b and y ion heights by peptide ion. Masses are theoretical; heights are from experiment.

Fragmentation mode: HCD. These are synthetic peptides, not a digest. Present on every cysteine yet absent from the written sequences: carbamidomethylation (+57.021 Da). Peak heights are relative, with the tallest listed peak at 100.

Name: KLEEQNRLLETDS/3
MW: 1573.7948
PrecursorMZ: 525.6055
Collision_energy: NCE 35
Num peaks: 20
106.0499 100 y1
221.0768 38 y2
242.1863 13 b2
314.6687 1 b5^2+
322.1245 5 y3
371.2289 8 b3
371.6901 1 b6^2+
449.7407 30 b7^2+
451.1671 1 y4
500.2715 4 b4
506.2827 38 b8^2+
562.8248 51 b9^2+
627.3461 58 b10^2+
677.8699 16 b11^2+
735.3834 41 b12^2+
742.3730 2 b6
898.4741 2 b7
1011.5582 2 b8
1124.6422 1 b9
1253.6848 1 b10

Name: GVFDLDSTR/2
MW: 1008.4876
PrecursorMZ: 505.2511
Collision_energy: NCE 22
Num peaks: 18
157.0972 40 b2
175.1190 2 y1
276.1666 2 y2
296.1585 1 y5^2+
304.1656 10 b3
353.6719 1 y6^2+
363.1987 11 y3
419.1925 9 b4
427.2061 100 y7^2+
476.7404 2 y8^2+
478.2256 37 y4
532.2766 6 b5
591.3097 36 y5
647.3035 1 b6
706.3366 44 y6
734.3356 1 b7
835.3832 2 b8
853.4050 67 y7

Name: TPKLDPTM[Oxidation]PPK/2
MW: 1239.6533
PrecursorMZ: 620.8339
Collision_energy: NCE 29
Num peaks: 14
147.1128 34 y1
199.1077 19 b2
244.1656 16 y2
327.2027 19 b3
341.2183 100 y3
440.2867 34 b4
521.7837 80 y9^2+
555.3137 40 b5
570.3101 41 y10^2+
686.3542 98 y6
801.3811 51 y7
900.4495 15 b8
914.4652 44 y8
1042.5602 11 y9

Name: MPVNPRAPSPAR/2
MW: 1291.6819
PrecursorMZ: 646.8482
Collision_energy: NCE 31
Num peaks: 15
175.1190 100 y1
229.1005 13 b2
328.1689 26 b3
343.2088 7 y3
426.2459 28 y8^2+
442.2119 21 b4
483.2674 12 y9^2+
527.2936 19 y5
532.8016 8 y10^2+
581.3280 21 y11^2+
598.3307 16 y6
695.3657 13 b6
766.4028 9 b7
950.4877 13 b9
1118.5775 35 b11

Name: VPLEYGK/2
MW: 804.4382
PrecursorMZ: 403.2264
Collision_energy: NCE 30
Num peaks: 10
147.1128 7 y1
197.1284 5 b2
204.1343 6 y2
305.1658 1 y5^2+
353.6921 100 y6^2+
367.1976 17 y3
496.2402 20 y4
602.3184 1 b5
609.3243 31 y5
706.3770 38 y6

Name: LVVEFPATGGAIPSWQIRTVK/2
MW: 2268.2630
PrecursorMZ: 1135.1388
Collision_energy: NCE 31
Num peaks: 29
213.1598 25 b2
312.2282 15 b3
441.2708 26 b4
503.3300 4 y4
588.3392 7 b5
616.4141 3 y5
685.3920 2 b6
744.4727 5 y6
757.4279 4 y14^2+
841.4728 43 y16^2+
857.4767 3 b8
915.0071 24 y17^2+
930.5519 3 y7
971.5197 1 b10
979.5283 6 y18^2+
1017.5840 3 y8
1029.0625 10 y19^2+
1042.5568 4 b11
1114.6367 90 y9
1155.6409 2 b12
1227.7208 11 y10
1298.7579 5 y11
1355.7794 10 y12
1412.8009 29 y13
1513.8485 15 y14
1584.8856 11 y15
1681.9385 100 y16
1829.0068 10 y17
1958.0494 4 y18

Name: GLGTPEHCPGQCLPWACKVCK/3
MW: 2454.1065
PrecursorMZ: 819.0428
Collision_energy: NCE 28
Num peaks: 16
147.1128 12 y1
171.1128 15 b2
228.1343 10 b3
307.1435 19 y2
329.1819 14 b4
524.7570 43 y8^2+
647.7688 12 b12^2+
694.3375 13 y5
765.3746 29 y6
802.3807 14 y13^2+
950.9255 13 y15^2+
951.4539 16 y7
1048.5067 100 y8
1063.9731 32 y17^2+
1134.4996 20 b11
1143.0078 9 y19^2+

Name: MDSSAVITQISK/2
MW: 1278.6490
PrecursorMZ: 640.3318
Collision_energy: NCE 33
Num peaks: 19
147.1128 14 y1
234.1448 36 y2
247.0747 100 b2
334.1067 29 b3
347.2289 28 y3
394.7475 1 y7^2+
421.1388 4 b4
475.2875 20 y4
492.1759 14 b5
576.3351 76 y5
591.2443 7 b6
689.4192 91 y6
704.3284 2 b7
788.4876 72 y7
859.5247 41 y8
933.4346 1 b9
946.5568 24 y9
1033.5887 39 y10
1148.6157 22 y11

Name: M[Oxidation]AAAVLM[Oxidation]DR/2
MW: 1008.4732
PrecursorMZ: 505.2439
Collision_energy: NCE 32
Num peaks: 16
175.1190 19 y1
219.0798 100 b2
275.6363 2 y4^2+
290.1169 59 b3
290.1459 4 y2
325.1705 3 y5^2+
360.6891 1 y6^2+
361.1540 21 b4
431.7262 2 y8^2+
437.1813 11 y3
460.2224 4 b5
550.2654 65 y4
649.3338 46 y5
720.3709 83 y6
791.4080 69 y7
862.4451 18 y8